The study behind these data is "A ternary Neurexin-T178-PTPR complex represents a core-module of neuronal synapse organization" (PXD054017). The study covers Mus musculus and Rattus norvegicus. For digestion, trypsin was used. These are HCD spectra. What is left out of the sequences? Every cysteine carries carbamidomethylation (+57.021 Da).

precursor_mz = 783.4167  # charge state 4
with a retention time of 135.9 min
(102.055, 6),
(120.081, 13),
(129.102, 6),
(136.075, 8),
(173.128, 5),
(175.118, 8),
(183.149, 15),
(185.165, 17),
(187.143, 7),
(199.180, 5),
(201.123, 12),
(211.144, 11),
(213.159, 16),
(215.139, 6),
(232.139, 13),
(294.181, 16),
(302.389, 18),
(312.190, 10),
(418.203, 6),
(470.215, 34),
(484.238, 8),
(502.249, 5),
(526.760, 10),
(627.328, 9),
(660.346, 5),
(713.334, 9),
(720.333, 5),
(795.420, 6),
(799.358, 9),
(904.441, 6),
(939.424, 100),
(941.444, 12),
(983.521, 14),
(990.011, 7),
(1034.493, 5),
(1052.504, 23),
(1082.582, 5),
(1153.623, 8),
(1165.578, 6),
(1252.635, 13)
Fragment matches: y1 175.118 | y2 232.139 | y4 418.203 | y7 713.334 | y9 939.424 | y9^2+ 470.215 | y10 1052.504 | y10^2+ 526.760 | y11 1165.578 | y12 1252.635 | b2 213.159 | b9 983.521 | b10 1082.582 | b11 1153.623 | y10-H2O 1034.493 | a2 185.165 | int VT-CO 173.128 | int PI-CO 183.149 | int IT-CO 187.143 | int VT 201.123 | int PI 211.144 | int IT 215.139 | int PIT-H2O 294.181 | int PIT 312.190 | int PITLSD 627.328 | imm(E) 102.055
Matches:
- LVTSGPWLEVAPITLSDVSIIPESAHADGR (confidence 90%)
Monoisotopic mass: 3129.6346 Da; Error: +1.0 ppm; Backbone bonds with an ion: 12 of 29; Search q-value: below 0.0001; Protein's organism: Mus musculus; Measured neutral mass: 3129.638 Da; Residues the ladder does not order: L1-V2, T3-E9, P12-V18, P22-E23, S24-H26, A27-D28